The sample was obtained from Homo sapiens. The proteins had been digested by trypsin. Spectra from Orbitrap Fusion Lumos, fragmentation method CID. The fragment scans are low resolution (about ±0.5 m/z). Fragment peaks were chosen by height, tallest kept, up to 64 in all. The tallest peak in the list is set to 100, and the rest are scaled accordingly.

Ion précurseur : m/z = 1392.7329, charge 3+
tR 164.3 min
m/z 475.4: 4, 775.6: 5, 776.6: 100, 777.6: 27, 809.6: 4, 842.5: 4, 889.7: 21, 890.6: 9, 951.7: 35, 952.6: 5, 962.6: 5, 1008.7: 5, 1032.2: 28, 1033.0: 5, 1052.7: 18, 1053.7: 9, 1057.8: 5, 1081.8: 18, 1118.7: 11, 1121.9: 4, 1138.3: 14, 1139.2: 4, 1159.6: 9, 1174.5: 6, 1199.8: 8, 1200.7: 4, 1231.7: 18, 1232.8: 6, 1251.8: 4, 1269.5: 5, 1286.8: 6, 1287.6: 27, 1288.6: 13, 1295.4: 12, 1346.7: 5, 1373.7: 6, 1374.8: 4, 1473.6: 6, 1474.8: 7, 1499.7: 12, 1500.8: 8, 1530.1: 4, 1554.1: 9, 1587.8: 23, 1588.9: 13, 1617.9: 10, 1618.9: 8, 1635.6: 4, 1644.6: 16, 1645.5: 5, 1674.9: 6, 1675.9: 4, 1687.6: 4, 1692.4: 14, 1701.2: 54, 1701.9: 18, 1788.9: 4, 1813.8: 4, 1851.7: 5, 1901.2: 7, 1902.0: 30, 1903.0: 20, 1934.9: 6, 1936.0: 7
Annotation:
475.4 y2
776.6 y5
777.6 y5 iso1
809.6 y12++
889.7 y6
890.6 y6 iso1
951.7 b15++
962.6 b6
1032.2 y17++
1052.7 y7
1053.7 y7 iso1
1057.8 b17++
1081.8 y18++
1118.7 b8
1121.9 b19++
1138.3 y19++
1199.8 y8
1200.7 y8 iso1
1231.7 b9
1232.8 b9 iso1
1251.8 y21++
1286.8 y9
1295.4 y22++
1346.7 b10
1373.7 y10
1374.8 y10 iso1
1473.6 y25++
1474.8 b11
1554.1 b27-H2O++
1587.8 b12
1588.9 b12 iso1
1617.9 y12
1618.9 y12 iso1
1644.6 b28++
1674.9 b13
1675.9 b13 iso1
1701.2 b29++
1788.9 b14
1851.7 b32++
1902.0 b15
1903.0 b15 iso1
1934.9 y15
1936.0 y15 iso1
Call: (+229.16)-QYLAQEGVIDQISNIIVGADSDPFSSFYLPGFVK(+229.16)
Estimated confidence: confident, 98%
Modifications: a TMT 6/10/11-plex tag on the N-terminus and a TMT 6/10/11-plex tag on K34
Chemical formula: C188[13C]8H297N41[15N]2O57
Calculated monoisotopic mass: 4175.1873 Da
Error: -2.5 ppm
Intensity explained: 79%
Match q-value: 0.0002
Protein match: 26S proteasome non-ATPase regulatory subunit 5 (PSMD5, Q16401)
Location: 242-275
Protein's organism: Homo sapiens
Order taken from the database: Q1-E6, G7-V8, G18-A19, D20-D22, P23-F24, P30-F32, V33-K34